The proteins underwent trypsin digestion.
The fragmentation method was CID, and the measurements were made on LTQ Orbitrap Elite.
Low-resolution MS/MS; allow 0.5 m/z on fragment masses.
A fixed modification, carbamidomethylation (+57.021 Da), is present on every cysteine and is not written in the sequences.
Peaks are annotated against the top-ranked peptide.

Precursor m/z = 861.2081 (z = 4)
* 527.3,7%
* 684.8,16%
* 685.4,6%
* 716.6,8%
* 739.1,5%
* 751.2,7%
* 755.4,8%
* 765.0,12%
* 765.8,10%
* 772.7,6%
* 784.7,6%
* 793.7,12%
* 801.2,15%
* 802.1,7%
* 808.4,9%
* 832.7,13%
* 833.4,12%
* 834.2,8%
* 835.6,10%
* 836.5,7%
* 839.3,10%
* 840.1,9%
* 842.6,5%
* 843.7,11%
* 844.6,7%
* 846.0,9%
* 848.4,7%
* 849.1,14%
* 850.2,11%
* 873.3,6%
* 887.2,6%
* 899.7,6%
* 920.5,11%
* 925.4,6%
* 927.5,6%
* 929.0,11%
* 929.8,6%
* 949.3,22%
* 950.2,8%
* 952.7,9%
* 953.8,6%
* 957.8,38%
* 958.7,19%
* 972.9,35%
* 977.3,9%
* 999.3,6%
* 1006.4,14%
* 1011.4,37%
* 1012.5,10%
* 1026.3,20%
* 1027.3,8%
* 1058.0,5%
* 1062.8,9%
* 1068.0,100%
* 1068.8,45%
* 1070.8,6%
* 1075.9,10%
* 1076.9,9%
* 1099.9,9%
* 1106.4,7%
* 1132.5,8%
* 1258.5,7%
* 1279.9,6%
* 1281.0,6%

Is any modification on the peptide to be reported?
None to report.

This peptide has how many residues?
Residues: 31.

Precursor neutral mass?
Evaluating 4 × (m/z − 1.00728) gives 3440.803 Da.

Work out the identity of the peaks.
527.3: b5, 685.4: b7, 716.6: y12^2+, 755.4: y20^3+, 765.0: b14^2+, 793.7: b15^2+ or y21^3+, 808.4: y14^2+, 839.3: y22^3+, 927.5: b9, 929.0: y16^2+, 957.8: y17^2+, 972.9: y26^3+, 1006.4: b19^2+, 1026.3: y18^2+, 1068.0: y29^3+, 1075.9: y19^2+

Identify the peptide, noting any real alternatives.
LKGLDASIEHDIVHGLQALPSRIEQMLSQDK
Reliability: 0.99

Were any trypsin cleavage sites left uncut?
Cleavage did not occur after K2 and R22; the total is 2.

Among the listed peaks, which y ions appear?
y12, y14, y16, y17, y18, y19, y20, y22, y26 and y29.